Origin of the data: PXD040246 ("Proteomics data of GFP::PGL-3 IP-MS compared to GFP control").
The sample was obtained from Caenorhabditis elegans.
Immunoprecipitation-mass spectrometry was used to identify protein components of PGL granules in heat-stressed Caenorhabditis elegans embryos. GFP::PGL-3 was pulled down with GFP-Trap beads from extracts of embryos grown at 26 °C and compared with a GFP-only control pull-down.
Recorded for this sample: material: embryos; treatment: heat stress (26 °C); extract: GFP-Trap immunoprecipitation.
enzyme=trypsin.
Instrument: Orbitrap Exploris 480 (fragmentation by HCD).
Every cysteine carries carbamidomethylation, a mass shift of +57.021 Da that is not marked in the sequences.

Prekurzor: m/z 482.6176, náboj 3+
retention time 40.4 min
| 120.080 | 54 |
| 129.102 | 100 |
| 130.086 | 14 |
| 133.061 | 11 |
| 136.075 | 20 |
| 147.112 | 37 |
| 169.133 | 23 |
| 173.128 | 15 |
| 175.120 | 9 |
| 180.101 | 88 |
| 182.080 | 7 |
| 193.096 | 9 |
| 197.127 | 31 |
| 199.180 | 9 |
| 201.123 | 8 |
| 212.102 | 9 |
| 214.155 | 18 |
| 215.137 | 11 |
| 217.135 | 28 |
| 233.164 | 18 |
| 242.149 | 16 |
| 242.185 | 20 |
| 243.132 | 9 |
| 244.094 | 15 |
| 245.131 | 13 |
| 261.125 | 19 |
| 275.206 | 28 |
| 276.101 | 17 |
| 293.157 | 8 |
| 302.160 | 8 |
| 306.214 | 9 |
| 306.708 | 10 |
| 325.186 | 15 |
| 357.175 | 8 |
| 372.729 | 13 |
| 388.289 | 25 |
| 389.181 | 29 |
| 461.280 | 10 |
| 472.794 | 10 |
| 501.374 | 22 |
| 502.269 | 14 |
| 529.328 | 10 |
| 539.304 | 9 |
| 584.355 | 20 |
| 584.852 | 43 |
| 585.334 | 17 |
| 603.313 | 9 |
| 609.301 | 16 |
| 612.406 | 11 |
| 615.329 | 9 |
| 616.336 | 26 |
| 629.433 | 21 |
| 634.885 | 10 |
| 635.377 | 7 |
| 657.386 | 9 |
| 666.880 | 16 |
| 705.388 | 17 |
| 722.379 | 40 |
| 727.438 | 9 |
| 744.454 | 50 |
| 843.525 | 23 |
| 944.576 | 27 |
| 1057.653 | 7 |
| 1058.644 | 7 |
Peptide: LM[Oxidation]QLTVDQILKK
Confidence: 99%
Molecular formula: C64H116N16O19S
Monoisotopic mass: 1444.8323 Da
Intensity explained: 51%
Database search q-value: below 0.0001
Protein match: Protein sepa-1 (sepa-1, G5EC37)
Position in protein: 661-672
Protein's organism: Caenorhabditis elegans
Order not shown by the fragments: none
Fragment matches: 129.102 -> y_1-H2O, 130.086 -> y_1-NH3, 147.112 -> y_1, 197.127 -> b_2-CH4SO, 261.125 -> b_2, 275.206 -> y_2, 306.708 -> y_5-NH3^2+, 325.186 -> b_3-CH4SO, 357.175 -> int(DQI), 372.729 -> y_6^2+, 388.289 -> y_3, 389.181 -> b_3, 461.280 -> precursor-CH4SO^3+, 472.794 -> y_8^2+, 501.374 -> y_4, 502.269 -> b_4, 529.328 -> y_9^2+, 584.355 -> y_10-H2O^2+, 584.852 -> y_10-NH3^2+, 603.313 -> b_5, 612.406 -> y_5-NH3, 629.433 -> y_5, 666.880 -> y_11^2+, 727.438 -> y_6-NH3, 744.454 -> y_6, 843.525 -> y_7, 944.576 -> y_8, 1057.653 -> y_9